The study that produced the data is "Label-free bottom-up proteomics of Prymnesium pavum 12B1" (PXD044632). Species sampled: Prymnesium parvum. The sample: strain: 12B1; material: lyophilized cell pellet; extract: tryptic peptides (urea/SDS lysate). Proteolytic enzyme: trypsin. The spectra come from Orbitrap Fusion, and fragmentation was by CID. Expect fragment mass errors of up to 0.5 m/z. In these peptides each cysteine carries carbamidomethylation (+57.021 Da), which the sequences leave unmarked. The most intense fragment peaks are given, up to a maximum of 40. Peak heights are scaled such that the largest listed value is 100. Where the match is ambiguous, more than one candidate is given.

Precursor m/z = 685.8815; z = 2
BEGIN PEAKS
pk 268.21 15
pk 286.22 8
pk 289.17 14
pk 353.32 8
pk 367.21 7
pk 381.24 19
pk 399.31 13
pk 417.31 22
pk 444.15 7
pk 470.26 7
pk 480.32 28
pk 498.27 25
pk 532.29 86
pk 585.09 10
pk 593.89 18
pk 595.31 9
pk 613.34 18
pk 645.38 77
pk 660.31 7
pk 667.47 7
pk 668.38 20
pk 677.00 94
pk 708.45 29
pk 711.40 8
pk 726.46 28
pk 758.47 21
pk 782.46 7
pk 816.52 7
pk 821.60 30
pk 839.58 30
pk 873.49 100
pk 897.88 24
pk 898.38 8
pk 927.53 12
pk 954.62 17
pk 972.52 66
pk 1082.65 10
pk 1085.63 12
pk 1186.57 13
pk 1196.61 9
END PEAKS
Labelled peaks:
289.17 y2
417.31 y3
532.29 y4
645.38 y5
758.47 y6
873.49 y7
972.52 y8
1085.63 y9
1186.57 y10
593.89 y10 2+
286.22 b3
399.31 b4
498.27 b5
613.34 b6
726.46 b7
839.58 b8
954.62 b9
1082.65 b10
1196.61 b11
585.09 y10-H2O 2+
268.21 b3-H2O
381.24 b4-H2O
480.32 b5-H2O
595.31 b6-H2O
708.45 b7-H2O
821.60 b8-H2O
470.26 a5
677.00 parent-H2O 2+
Assignment: LATIVDIIDQNR
Estimated confidence: 0.99
Molecular formula: C59H103N17O20
Error: -5.9 ppm
Share of listed intensity explained: 87%
Backbone bonds with an ion: 10 of 11
Taxon: Prymnesium parvum
Observed mass: 1369.748 Da
Residues the ladder does not order: L1-A2